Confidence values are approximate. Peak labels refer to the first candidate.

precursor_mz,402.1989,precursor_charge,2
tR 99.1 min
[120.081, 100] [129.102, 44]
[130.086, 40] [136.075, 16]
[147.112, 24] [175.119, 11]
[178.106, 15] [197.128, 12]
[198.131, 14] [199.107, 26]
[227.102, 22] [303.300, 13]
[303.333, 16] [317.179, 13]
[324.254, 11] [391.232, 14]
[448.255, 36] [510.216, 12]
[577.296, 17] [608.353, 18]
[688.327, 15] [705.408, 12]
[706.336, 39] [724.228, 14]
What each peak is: 120.081 immonium F, 129.102 y1-H2O, 130.086 y1-NH3, 706.336 y6, 448.255 y4, 199.107 a2, 147.112 y1, 227.102 b2, 577.296 y5, 688.327 y6-H2O, 391.232 y3, 510.216 b5
Call: PEEGPFK, 99%
PTMs: none
Precursor error: -3.6 ppm
Intensity explained: 70%
Residues whose order the peaks leave open: none

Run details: Digestion protease: trypsin. Tandem mass spectra were obtained by HCD.